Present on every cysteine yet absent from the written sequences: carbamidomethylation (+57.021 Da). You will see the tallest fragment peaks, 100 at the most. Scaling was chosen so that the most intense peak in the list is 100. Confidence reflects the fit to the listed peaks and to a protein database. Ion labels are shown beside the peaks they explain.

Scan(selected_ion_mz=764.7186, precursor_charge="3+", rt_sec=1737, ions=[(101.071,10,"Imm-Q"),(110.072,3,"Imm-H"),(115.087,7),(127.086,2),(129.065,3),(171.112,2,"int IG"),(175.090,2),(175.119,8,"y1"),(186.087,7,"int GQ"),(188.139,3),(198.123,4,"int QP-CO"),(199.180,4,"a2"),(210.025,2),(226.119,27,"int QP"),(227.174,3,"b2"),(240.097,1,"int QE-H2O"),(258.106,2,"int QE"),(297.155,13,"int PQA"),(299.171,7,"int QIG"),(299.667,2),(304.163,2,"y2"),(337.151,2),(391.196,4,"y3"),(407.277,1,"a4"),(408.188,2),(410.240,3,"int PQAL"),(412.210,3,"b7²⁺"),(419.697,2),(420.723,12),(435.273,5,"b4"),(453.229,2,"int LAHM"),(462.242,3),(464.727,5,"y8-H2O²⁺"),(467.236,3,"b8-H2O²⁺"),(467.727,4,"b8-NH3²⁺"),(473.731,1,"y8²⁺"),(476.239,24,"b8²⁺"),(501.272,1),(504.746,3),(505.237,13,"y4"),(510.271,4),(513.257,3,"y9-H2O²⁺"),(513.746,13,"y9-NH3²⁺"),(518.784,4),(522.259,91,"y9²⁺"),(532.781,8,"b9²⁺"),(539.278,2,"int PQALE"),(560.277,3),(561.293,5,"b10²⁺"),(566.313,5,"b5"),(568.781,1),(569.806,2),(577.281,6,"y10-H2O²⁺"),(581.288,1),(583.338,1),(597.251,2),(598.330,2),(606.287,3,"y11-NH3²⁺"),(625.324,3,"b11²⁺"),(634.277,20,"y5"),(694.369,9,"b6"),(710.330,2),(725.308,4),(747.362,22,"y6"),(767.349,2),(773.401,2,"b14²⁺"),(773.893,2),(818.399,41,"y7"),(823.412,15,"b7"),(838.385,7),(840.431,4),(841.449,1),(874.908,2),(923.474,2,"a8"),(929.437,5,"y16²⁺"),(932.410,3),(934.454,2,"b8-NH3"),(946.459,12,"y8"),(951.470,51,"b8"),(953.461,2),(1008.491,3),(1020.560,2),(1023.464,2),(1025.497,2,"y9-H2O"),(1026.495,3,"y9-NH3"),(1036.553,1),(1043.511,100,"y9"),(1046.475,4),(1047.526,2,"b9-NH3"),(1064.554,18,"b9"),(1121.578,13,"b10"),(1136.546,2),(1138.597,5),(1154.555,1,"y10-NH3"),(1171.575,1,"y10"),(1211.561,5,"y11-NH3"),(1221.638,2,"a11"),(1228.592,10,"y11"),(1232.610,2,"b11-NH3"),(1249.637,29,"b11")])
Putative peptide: ILAHMQEQIGQPQALENSER
ID confidence: 99%
PTMs: none
Calculated monoisotopic mass: 2291.1328 Da
Error: +0.5 ppm
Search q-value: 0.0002
Organism: Toxoplasma gondii
Neutral mass: 2291.134 Da
Residues the ladder does not order: A3-H4

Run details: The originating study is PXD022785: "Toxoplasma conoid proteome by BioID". The specimen is from Toxoplasma gondii RH. The study sought to identify conoid-associated proteins in Toxoplasma gondii tachyzoites by proximity biotinylation (BioID). Three apical bait proteins (SAS6L, RNG2, MORN3) were fused to the biotin ligase BirA*, and streptavidin-enriched proteins were compared with those from the untagged parental line by label-free spectral counting. Experimental condition: strain: RH Δku80 TATi; material: tachyzoites; treatment: biotin; dose: 150 µM; time: 24 h; medium: ED1 medium in human foreskin fibroblasts; extract: streptavidin pulldown. Protease for the digest: trypsin. Acquired on Q Exactive.